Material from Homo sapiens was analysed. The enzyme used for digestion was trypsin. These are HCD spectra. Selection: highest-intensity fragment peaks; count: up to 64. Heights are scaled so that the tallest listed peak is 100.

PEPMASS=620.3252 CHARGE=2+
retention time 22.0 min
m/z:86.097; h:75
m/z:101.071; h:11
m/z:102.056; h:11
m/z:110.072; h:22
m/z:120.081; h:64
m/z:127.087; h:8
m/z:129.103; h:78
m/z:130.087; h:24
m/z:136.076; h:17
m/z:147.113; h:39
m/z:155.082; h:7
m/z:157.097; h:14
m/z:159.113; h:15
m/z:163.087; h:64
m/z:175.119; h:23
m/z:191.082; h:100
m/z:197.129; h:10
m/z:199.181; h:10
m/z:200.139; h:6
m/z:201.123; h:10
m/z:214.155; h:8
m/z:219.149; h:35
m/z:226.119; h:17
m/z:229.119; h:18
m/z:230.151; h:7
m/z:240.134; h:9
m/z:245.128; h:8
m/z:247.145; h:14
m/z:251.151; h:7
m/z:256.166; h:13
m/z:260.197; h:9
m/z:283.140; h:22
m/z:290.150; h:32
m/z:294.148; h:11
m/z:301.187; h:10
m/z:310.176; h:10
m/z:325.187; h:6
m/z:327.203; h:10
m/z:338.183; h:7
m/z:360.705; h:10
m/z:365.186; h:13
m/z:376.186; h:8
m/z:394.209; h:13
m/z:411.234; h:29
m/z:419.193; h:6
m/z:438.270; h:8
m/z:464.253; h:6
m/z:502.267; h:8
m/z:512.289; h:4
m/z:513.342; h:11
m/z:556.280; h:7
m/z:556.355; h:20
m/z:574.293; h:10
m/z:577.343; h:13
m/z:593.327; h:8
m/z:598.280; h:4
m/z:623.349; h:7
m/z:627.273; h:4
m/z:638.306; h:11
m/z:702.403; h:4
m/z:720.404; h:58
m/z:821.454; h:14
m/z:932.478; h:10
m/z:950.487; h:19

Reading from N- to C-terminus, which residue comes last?
Lysine (K)

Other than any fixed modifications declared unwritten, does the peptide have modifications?
Affirmative: carbamylation on the N-terminus.

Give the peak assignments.
101.071 immonium Q, 102.056 immonium E, 120.081 immonium F, 127.087 int. PG-28, 129.103 y1-18, 130.087 y1-17, 136.076 immonium Y, 147.113 y1, 155.082 int. PG, 163.087 a1, 191.082 b1, 201.123 int. VE-28, 229.119 int. VE, 283.140 int. PGQ, 290.150 b2, 310.176 y2, 360.705 y6^2, 411.234 y7^2, 419.193 b3, 438.270 y3, 623.349 y5, 720.404 y6, 821.454 y7, 932.478 y8-18, 950.487 y8

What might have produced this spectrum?
(carb)-FVETPGQKYK [0.99]

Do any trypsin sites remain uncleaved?
Missed after K8; count 1.

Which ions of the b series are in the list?
b1, b2 and b3.

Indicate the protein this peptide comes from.
Lupus La protein (SSB, P05455), residues 167 to 176.

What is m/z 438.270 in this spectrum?
The annotation at m/z 438.270 is y3, which stands for the last 3 residues (KYK), charge 1+.